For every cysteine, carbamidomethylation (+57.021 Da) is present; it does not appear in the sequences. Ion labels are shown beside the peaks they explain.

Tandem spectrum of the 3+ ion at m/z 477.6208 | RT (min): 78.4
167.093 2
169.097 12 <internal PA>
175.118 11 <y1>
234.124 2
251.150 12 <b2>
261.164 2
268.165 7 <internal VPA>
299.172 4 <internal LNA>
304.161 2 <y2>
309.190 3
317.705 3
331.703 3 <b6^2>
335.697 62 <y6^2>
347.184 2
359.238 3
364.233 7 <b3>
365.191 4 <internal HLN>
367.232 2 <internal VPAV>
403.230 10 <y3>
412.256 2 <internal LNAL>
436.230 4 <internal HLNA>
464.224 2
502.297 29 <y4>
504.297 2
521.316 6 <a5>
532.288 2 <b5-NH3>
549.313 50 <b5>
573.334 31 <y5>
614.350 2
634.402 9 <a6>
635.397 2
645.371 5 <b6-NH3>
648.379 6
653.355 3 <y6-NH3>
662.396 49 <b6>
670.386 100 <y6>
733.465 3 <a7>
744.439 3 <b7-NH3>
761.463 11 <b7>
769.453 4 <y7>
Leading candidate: LHLNALVPAVVER
Probability correct: 99%
Competing matches: none close
Formula: C65H111N19O17
Intensity explained: 93%
Backbone bonds with an ion: 10 of 12
Measured neutral mass: 1429.841 Da
Residues whose order the peaks leave open: L1-H2, N4-A5

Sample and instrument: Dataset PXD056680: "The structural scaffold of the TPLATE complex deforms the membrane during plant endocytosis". The sample material stems from Arabidopsis thaliana. The peptides result from digestion with trypsin.